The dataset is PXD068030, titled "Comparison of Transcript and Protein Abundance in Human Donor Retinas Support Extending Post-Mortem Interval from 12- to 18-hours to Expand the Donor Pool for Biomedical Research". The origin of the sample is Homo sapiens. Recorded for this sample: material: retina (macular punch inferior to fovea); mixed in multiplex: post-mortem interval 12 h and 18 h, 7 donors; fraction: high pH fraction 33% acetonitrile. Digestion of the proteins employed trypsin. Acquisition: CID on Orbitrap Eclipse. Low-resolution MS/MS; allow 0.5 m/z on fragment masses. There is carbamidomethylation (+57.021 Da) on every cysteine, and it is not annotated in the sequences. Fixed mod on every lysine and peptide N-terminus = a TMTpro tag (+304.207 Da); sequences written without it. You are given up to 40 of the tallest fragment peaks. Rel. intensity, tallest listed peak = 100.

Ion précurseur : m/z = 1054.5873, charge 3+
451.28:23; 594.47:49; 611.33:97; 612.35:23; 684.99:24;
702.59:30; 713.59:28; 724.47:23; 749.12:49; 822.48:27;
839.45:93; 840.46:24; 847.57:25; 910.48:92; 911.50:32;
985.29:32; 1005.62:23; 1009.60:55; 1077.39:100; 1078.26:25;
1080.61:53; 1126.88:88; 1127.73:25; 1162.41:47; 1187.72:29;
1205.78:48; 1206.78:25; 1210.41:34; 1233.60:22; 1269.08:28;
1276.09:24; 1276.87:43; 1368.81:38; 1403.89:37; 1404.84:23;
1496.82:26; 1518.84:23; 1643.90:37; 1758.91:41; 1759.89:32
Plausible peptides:
1. LVSATAGTTVYGAFDPLLAVADICK | 99%
Mods: only the fixed ones
Molecular formula: C131[13C]14H235N29[15N]4O42S
Theoretical neutral mass: 3160.7339 Da
Explained intensity: 86%
Backbone bonds with an ion: 16 of 24
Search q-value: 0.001
Ion assignments:
- y1, 451.28
- y2, 611.33
- y3, 724.47
- y4, 839.45
- y5, 910.48
- y6, 1009.60
- y7, 1080.61
- y10, 1403.89
- y10(2+), 702.59
- y11, 1518.84
- b6, 847.57
- b8, 1005.62
- b10, 1205.78
- b11, 1368.81
- b11(2+), 684.99
- b12(2+), 713.59
- b13, 1496.82
- b13(2+), 749.12
- b14, 1643.90
- b15, 1758.91
- b17(2+), 985.29
- b19(2+), 1077.39
- b20(2+), 1126.88
- b21(2+), 1162.41
- b23(2+), 1276.09
- b10-18, 1187.72
- b14(2+) or y4-17, 822.48
- y2 13C, 612.35
- y4 13C, 840.46
- y5 13C, 911.50
- b10 13C, 1206.78
- y10 13C, 1404.84
- b15 13C, 1759.89